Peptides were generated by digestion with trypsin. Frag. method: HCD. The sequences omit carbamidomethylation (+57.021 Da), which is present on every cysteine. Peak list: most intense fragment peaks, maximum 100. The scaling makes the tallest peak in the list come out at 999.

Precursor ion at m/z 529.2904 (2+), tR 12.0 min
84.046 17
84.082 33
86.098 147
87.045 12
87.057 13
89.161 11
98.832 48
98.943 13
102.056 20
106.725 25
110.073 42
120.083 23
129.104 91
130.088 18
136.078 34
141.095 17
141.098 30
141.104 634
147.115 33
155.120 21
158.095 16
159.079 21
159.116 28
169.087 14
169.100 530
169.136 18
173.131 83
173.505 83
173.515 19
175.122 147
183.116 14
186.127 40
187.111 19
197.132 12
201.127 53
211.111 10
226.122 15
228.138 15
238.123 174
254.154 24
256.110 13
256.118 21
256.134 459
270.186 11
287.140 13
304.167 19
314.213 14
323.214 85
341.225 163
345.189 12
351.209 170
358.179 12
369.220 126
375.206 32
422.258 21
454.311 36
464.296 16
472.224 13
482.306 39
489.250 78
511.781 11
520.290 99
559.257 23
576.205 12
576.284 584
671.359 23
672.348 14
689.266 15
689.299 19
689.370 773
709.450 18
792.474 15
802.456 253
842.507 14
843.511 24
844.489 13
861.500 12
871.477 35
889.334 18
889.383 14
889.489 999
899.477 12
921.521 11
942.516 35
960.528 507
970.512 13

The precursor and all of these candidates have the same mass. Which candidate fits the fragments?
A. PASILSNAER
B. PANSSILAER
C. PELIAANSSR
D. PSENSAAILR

Answer A: PASILSNAER. Ion types: b and y; matched: 13 for A, 5 for B, 2 for C and 2 for D.

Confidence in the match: 0.99
Fragment annotation:
- 889.489: y8
- 689.370: y6
- 141.104: a2
- 576.284: y5
- 169.100: b2
- 960.528: y9
- 256.134: b3
- 802.456: y7
- 238.123: b3-H2O
- 351.209: b4-H2O
- 341.225: a4
- 86.098: imm L/I
- 175.122: y1
- 369.220: b4
- 520.290: precursor-H2O++
- 173.131: internal SI-CO
- 489.250: y4
- 201.127: internal SI
- 482.306: b5
- 454.311: a5
- 871.477: y8-H2O
- 942.516: y9-H2O
- 375.206: y3
- 671.359: y6-H2O
- 559.257: y5-NH3
- 159.079: internal AS
- 102.056: imm E
- 304.167: y2
- 84.046: imm E-H2O
- 158.095: y1-NH3
- 464.296: b5-H2O
- 228.138: a3
- 314.213: internal SIL
- 672.348: y6-NH3
- 183.116: internal SI-H2O
- 472.224: y4-NH3
- 287.140: y2-NH3
- 87.057: imm N
- 345.189: y6++
- 358.179: y3-NH3